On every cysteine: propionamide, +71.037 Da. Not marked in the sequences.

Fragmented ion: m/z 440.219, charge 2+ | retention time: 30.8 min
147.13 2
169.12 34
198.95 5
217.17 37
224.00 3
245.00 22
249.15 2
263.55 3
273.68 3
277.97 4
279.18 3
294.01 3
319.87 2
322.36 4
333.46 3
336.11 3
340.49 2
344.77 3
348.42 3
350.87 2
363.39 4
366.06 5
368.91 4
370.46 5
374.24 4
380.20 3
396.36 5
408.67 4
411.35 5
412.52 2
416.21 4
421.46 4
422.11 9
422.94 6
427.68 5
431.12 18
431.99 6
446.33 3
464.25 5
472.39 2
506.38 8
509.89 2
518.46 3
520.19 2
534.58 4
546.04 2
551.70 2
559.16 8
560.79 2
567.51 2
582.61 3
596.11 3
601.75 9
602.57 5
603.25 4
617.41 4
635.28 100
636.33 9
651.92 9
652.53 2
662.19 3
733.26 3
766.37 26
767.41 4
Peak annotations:
147.13,y1 +K
506.38,y4 +EVM
635.28,y5 +E
766.37,y6 +M
245.00,b2 +LM
374.24,b3 +E
733.26,b6 +EVM
617.41,y5-H2O
217.17,a2
431.12,precursor-H2O^2
636.33,y5 13C
767.41,y6 13C
First choice: LMEEVMK
Reliability: probable
Other possibilities: none
Monoisotopic mass: 878.4242 Da; Share of listed intensity explained: 51%; Protein: Propanediol utilization microcompartment protein PduB (CPZ25_010725, A0A4P9C8C6); Species: Eubacterium maltosivorans; Neutral mass: 878.423 Da; Residues whose order the peaks leave open: E4-M6

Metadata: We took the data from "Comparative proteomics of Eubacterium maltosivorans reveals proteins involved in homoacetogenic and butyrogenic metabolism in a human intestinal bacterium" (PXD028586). Derived from Eubacterium maltosivorans. Sample details: material: cells; time: late exponential phase. Proteins were subjected to digestion with trypsin. Fragment spectra were generated by CID and measured on LTQ Orbitrap. Expect fragment mass errors of up to 0.5 m/z.